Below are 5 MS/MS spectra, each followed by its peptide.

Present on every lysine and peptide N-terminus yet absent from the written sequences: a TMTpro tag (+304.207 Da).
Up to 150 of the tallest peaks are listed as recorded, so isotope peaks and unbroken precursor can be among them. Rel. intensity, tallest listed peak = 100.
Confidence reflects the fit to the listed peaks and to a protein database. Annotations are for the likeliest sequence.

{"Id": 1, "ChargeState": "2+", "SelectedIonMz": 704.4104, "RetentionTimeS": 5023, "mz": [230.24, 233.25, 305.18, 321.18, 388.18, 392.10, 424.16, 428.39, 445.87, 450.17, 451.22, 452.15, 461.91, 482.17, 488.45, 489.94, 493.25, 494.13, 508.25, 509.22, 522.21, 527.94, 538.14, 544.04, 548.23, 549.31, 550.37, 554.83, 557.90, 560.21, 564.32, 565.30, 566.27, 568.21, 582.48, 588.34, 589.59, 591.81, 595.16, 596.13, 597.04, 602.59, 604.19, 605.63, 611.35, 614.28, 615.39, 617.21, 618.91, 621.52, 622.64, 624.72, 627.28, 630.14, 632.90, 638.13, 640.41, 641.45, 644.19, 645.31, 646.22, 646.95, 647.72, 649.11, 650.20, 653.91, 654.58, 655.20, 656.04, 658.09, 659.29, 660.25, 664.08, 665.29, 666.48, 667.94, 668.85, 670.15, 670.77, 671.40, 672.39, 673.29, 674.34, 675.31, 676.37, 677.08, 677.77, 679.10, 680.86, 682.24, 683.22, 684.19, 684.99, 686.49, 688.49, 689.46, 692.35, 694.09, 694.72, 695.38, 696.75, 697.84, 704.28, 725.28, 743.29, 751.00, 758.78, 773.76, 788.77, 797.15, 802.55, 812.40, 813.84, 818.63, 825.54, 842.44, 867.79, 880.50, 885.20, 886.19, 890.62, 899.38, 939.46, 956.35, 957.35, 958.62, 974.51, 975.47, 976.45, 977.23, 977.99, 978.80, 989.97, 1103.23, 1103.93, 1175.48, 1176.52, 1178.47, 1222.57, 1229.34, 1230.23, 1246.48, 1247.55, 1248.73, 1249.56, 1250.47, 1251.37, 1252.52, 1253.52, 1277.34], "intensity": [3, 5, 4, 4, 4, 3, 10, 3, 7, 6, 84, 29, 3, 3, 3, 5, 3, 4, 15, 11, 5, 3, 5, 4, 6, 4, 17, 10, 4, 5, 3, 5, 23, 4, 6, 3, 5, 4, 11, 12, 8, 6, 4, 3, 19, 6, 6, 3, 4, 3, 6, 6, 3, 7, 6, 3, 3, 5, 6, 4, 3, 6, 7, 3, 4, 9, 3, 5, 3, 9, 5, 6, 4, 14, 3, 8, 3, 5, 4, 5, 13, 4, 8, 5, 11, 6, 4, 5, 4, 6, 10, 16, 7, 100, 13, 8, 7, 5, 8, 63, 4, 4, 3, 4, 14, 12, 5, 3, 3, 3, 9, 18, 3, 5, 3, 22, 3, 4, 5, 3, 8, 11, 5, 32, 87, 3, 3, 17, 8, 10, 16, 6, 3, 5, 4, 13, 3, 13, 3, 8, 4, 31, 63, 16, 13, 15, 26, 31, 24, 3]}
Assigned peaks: 451.22 -> y1 +K | 566.27 -> y2 +D | 665.29 -> y3 +V | 812.40 -> y4 +F | 899.38 -> y5 +S | 956.35 -> y6 +G | 452.15 -> b1 +F | 509.22 -> b2 +G | 596.13 -> b3 +S | 743.29 -> b4 +F | 842.44 -> b5 +V | 957.35 -> b6 +D | 548.23 -> y2-H2O | 725.28 -> b4-H2O | 424.16 -> a1 | 568.21 -> a3 | 695.38 -> precursor-H2O(2+) | 666.48 -> y3 13C
Possible sequences:
1. FGSFVDK: 0.99
Error: +0.5 ppm; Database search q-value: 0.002; Residues the ladder does not order: none

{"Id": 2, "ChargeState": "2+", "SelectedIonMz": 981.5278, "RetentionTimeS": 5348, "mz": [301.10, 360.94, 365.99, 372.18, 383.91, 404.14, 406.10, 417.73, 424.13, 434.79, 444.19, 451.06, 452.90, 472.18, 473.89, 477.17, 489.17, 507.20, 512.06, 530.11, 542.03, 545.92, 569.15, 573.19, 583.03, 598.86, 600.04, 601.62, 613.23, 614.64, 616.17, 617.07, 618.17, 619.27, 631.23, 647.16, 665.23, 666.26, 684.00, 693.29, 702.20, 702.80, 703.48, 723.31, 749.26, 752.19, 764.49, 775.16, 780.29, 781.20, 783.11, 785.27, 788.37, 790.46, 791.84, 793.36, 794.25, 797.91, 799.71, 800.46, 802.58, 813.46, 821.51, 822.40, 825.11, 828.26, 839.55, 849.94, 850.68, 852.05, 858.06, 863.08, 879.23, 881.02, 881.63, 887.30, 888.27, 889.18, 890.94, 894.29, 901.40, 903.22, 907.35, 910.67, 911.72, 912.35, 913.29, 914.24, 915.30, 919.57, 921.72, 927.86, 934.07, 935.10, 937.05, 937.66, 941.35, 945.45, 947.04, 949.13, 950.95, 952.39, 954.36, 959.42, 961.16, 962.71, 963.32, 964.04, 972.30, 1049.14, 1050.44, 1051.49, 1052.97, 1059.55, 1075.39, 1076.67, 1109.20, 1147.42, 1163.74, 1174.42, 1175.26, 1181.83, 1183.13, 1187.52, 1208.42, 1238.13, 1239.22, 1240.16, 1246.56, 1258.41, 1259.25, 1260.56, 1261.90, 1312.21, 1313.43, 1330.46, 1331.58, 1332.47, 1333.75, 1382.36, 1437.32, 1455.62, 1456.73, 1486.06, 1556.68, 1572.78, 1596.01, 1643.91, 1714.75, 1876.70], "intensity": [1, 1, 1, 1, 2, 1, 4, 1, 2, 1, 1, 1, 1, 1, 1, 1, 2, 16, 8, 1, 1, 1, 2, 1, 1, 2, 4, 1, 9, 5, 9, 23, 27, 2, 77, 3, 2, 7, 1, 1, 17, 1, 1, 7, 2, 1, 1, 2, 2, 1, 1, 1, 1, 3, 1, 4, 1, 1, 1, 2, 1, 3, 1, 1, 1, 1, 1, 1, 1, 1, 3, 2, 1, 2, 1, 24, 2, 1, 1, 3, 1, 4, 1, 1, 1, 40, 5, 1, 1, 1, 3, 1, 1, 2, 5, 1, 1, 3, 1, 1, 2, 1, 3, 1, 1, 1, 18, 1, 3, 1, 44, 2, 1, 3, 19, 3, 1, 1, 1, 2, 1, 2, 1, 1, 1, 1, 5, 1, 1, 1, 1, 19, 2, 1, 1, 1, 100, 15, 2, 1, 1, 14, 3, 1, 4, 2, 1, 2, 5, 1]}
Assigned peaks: 631.23 -> y7 | 702.20 -> y8 +A | 912.35 -> y10 +PL | 1075.39 -> y11 +Y | 1455.62 -> y15 | 1556.68 -> y16 +T | 406.10 -> b1 +T | 507.20 -> b2 +T | 887.30 -> b6 | 1050.44 -> b7 +Y | 1260.56 -> b9 +PL | 1331.58 -> b10 +A | 1572.78 -> b13 +PGS | 1714.75 -> b15 +AA | 613.23 -> y7-H2O | 894.29 -> y10-H2O | 972.30 -> precursor-H2O(2+) | 888.27 -> b6 13C | 913.29 -> y10 13C | 1051.49 -> b7 13C | 1332.47 -> b10 13C | 1456.73 -> y15 13C
Possible sequences:
1. TTPPSVYPLAPGSAAQT: 0.99
Error: -1.0 ppm; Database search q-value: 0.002; Residues the ladder does not order: P3-V6, P8-L9, P11-S13, Q16-T17

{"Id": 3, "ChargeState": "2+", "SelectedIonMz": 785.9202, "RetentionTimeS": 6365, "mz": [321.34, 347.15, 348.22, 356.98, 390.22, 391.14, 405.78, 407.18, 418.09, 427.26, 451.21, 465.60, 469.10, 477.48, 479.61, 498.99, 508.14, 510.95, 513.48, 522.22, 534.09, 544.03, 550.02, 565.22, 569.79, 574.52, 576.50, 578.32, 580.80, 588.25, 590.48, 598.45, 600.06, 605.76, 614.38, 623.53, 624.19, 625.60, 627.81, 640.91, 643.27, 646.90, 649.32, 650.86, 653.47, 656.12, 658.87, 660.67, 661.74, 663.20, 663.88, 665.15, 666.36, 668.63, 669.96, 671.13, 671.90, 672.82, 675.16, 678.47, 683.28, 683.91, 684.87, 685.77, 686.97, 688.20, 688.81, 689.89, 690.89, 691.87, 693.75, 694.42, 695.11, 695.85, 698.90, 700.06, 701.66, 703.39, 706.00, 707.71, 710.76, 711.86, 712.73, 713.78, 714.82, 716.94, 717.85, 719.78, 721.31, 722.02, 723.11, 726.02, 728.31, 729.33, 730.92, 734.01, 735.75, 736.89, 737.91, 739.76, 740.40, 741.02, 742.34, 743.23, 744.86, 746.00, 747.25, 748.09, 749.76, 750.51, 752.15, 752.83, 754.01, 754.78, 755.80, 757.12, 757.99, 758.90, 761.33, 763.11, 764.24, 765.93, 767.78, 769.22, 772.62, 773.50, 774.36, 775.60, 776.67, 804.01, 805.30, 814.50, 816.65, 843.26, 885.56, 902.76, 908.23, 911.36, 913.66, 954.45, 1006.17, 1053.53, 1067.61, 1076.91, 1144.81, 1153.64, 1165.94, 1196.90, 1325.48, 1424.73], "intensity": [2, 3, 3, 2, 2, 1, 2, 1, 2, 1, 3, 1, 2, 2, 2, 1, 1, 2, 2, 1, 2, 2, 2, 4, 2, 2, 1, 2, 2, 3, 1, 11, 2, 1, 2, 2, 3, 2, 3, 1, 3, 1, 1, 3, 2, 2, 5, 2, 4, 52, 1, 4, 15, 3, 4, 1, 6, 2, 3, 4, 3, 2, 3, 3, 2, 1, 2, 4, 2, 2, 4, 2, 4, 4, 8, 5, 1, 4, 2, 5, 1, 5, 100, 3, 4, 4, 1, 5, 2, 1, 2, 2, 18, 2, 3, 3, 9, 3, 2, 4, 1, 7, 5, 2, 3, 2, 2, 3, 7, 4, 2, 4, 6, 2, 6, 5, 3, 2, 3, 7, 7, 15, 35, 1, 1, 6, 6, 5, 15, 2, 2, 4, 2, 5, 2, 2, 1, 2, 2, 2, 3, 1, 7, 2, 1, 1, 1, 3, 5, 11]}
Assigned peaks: 843.26 -> y7 | 418.09 -> b1 +I | 565.22 -> b2 +F | 728.31 -> b3 +Y | 1067.61 -> b6 +PEI | 1325.48 -> b8 +EE | 1424.73 -> b9 +V | 776.67 -> precursor-H2O(2+)
Possible sequences:
1. IFYPEIEEVQ: 0.85
Error: +0.5 ppm; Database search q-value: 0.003; Protein: Deoxyuridine 5'-triphosphate nucleotidohydrolase, mitochondrial (DUT, P33316); Residues the ladder does not order: P4-I6

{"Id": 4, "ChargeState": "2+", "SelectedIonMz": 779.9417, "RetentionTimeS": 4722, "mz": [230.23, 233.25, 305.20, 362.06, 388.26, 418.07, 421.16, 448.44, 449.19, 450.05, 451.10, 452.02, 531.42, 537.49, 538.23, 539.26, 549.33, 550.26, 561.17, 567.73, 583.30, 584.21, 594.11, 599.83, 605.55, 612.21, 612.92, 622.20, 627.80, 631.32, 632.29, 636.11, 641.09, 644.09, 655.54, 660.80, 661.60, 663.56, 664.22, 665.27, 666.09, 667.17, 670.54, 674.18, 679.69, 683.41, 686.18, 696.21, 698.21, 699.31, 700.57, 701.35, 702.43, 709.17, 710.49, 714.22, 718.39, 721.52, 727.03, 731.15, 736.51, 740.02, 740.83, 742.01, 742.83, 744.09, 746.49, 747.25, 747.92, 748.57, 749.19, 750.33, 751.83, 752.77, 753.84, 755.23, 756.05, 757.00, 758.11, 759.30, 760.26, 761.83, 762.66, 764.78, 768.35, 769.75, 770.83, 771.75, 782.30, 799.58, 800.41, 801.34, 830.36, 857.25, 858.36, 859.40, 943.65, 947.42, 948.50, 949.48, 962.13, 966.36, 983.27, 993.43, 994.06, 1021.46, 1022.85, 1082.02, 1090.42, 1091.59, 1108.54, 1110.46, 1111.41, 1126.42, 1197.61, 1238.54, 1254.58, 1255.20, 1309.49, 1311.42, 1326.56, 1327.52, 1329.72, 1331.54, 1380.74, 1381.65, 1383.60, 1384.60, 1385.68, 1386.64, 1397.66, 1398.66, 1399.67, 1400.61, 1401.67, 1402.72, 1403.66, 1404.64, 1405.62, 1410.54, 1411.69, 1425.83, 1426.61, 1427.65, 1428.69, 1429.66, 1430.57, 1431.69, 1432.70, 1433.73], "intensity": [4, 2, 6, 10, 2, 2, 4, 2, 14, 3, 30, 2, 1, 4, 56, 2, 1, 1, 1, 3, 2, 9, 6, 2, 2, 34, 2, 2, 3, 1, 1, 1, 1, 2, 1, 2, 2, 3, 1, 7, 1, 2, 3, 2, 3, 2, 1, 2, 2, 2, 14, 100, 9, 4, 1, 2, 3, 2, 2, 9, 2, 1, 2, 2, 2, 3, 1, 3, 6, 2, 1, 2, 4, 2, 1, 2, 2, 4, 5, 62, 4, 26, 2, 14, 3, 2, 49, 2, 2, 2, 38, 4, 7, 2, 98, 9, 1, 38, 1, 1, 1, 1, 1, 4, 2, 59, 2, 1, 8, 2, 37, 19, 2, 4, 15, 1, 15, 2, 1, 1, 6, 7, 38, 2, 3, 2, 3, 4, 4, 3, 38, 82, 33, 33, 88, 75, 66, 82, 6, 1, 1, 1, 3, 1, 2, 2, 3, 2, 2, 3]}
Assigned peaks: 451.10 -> y1 +K | 538.23 -> y2 +S | 701.35 -> y3 +Y | 800.41 -> y4 +V | 947.42 -> y5 +F | 1110.46 -> y6 +Y | 1197.61 -> y7 +S | 362.06 -> b1 +G | 449.19 -> b2 +S | 612.21 -> b3 +Y | 759.30 -> b4 +F | 858.36 -> b5 +V | 1021.46 -> b6 +Y | 1108.54 -> b7 +S | 1090.42 -> b7-H2O | 421.16 -> a2 | 584.21 -> a3 | 830.36 -> a5 | 993.43 -> a6 | 770.83 -> precursor-H2O(2+) | 450.05 -> b2 13C | 452.02 -> y1 13C | 539.26 -> y2 13C | 702.43 -> y3 13C | 760.26 -> b4 13C | 801.34 -> y4 13C | 859.40 -> b5 13C | 948.50 -> y5 13C | 1091.59 -> b7-H2O 13C | 1111.41 -> y6 13C
Possible sequences:
1. GSYFVYSK: 0.99
Error: +0.0 ppm; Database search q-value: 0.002; Residues the ladder does not order: none

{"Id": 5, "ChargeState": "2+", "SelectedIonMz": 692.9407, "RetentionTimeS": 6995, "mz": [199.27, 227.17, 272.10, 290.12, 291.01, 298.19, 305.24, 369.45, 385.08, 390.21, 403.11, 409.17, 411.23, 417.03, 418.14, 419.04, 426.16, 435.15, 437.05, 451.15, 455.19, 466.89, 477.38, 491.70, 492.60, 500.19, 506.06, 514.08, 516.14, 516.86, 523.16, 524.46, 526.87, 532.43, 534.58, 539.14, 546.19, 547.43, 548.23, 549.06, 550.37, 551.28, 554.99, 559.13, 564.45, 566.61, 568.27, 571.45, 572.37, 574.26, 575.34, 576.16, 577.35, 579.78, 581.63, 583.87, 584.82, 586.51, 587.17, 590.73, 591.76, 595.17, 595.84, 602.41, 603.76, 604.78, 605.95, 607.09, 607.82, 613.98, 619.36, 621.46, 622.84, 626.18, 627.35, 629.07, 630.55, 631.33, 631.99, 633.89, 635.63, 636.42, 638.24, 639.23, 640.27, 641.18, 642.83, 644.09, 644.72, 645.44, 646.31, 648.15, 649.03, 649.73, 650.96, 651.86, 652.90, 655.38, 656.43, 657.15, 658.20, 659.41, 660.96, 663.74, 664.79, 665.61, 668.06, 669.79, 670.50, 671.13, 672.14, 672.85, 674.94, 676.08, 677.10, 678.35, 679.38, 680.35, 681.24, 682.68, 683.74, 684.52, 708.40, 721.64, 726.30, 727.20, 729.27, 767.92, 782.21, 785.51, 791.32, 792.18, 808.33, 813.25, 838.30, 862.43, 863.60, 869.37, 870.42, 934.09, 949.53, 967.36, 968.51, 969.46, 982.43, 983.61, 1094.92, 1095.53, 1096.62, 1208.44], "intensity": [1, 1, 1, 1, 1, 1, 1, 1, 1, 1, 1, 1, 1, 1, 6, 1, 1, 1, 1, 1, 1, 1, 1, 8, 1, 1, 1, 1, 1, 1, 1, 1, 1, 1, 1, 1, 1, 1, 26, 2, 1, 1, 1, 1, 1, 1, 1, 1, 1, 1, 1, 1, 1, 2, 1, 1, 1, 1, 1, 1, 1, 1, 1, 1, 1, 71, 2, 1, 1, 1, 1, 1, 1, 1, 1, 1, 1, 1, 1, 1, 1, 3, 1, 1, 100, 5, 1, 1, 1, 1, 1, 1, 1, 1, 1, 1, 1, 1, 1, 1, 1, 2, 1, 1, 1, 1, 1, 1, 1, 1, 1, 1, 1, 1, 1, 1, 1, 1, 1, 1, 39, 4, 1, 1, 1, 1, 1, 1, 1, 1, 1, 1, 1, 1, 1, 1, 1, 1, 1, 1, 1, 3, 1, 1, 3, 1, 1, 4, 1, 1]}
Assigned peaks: 967.36 -> y10 | 418.14 -> b1 +L | 659.41 -> b4 +PGS | 982.43 -> b7 +PLI | 1095.53 -> b8 +L | 548.23 -> b8(2+) | 683.74 -> precursor-H2O(2+) | 419.04 -> b1 13C | 968.51 -> y10 13C | 983.61 -> b7 13C | 1096.62 -> b8 13C
Possible sequences:
1. LPGSPLILIAS: 0.90
Error: +0.5 ppm; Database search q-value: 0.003; Protein: KAT8 regulatory NSL complex subunit 3 (KANSL3, Q9P2N6); Residues the ladder does not order: P2-S4, P5-I7, I9-S11

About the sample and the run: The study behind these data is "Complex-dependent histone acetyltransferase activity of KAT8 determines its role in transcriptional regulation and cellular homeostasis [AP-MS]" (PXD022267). Organism(s): Homo sapiens. Anti-FLAG M2 immunoprecipitation from THP-1 lysates, on-bead LysC/trypsin digestion, TMTpro 16-plex labelling, high-pH reversed-phase fractionation into superfractions; nanoAcquity UPLC, 50 cm EasySpray column, Orbitrap Fusion Lumos SPS-MS3. The sample: strain: THP-1; material: cells, anti-FLAG immunoprecipitate; treatment: anti-FLAG pull-down; mixed bait: parental, FLAG-KANSL2, FLAG-KANSL3, FLAG-KAT8. Proteins were proteolysed with trypsin. Spectra from Orbitrap Fusion Lumos, fragmentation method CID. MS2 resolution: low (0.5 m/z tolerance).